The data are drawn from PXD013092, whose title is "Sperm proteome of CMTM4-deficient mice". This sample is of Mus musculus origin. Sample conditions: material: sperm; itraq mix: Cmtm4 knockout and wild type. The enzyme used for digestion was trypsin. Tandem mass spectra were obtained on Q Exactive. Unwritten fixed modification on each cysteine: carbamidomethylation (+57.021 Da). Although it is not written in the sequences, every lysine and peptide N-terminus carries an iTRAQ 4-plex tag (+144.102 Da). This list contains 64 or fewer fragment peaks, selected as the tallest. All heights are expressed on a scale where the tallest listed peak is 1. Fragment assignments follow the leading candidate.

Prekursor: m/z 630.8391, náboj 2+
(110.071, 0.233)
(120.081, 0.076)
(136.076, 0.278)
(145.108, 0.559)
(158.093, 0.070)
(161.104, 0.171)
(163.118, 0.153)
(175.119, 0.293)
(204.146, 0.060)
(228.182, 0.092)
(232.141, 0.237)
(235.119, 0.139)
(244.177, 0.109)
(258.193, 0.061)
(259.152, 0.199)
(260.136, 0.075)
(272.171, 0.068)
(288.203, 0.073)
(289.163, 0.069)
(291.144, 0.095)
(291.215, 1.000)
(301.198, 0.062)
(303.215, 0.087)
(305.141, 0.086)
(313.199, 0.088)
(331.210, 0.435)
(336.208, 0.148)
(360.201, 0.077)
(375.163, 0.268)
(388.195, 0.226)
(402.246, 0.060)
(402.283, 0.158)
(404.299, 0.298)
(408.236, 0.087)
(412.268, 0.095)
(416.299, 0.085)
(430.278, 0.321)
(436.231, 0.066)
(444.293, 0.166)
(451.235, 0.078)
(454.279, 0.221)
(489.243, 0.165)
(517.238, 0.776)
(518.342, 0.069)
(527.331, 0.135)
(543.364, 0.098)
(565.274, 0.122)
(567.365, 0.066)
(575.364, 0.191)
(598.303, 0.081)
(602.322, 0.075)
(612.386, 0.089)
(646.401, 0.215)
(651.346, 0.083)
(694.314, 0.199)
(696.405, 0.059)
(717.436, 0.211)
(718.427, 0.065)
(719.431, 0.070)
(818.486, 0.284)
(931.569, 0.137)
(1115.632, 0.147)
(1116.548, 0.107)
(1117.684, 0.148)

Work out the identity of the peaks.
291.215 y1 +K | 454.279 y2 +Y | 567.365 y3 +I | 696.405 y4 +E | 289.163 b2 +GS | 436.231 b3 +F | 565.274 b4 +E | 694.314 b5 +E | 408.236 a3 | 120.081 imm(F) | 136.076 imm(Y) | 145.108 intact tag

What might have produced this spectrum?
GSFEEIYK [confident]

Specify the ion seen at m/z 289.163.
m/z 289.163 is due to b2, that is, the first 2 residues (GS), charge 1+.

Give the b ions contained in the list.
b2, b3, b4 and b5.